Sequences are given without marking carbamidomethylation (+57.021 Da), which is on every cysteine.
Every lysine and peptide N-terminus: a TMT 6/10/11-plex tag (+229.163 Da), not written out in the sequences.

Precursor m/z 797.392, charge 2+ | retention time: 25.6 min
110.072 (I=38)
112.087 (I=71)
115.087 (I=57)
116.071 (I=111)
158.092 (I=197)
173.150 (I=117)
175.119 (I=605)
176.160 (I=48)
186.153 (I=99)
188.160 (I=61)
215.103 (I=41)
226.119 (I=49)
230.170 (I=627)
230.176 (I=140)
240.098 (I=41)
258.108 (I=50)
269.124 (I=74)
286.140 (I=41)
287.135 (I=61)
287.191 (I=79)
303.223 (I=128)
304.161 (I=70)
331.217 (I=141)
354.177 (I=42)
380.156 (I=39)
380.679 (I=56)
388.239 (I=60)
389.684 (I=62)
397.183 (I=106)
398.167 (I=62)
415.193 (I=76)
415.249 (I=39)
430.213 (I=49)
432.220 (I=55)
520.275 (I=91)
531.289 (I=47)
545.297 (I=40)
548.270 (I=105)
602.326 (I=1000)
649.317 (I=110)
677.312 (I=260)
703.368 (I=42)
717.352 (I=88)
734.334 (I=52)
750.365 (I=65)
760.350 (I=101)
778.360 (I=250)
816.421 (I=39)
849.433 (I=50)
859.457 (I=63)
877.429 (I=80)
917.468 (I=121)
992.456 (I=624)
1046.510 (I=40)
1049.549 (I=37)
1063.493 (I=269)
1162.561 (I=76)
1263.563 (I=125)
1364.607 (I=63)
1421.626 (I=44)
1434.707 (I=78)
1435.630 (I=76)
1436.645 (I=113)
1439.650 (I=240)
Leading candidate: TGCETVDAVQER
ID confidence: confident
Elemental formula: C61[13C]4H109N18[15N]O25S
Calculated monoisotopic mass: 1592.7667 Da
Intensity explained: 73%
Bonds covered: 11 of 11
Source protein: SUN domain-containing protein 1 (SUN1, O94901)
Residues whose order the peaks leave open: none
Identified fragments: imm R-NH3 = 112.087, y1-NH3 = 158.092, y1 = 175.119, internal VD = 215.103, intact tag = 230.170, internal QE-H2O = 240.098, internal QE = 258.108, internal VDA = 286.140, y2-NH3 = 287.135, a1 = 303.223, y2 = 304.161, b1 = 331.217, b2 = 388.239, y3-NH3 = 415.193, y3 = 432.220, a3 = 520.275, y4 = 531.289, b3 = 548.270, y5 = 602.326, a4 = 649.317, b4 = 677.312, y6 = 717.352, a5 = 750.365, b5-H2O = 760.350, b5 = 778.360, y7 = 816.421, a6 = 849.433, b6 = 877.429, y8 = 917.468, b7 = 992.456, y9 = 1046.510, b8 = 1063.493, b9 = 1162.561, y11 = 1263.563

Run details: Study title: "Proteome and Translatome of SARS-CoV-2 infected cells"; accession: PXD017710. The sample was sourced from Homo sapiens. Sample details: run type: fraction series; material: cells; fraction: 1. For digestion, trypsin was used. Which instrument and fragmentation? Q Exactive HF and HCD.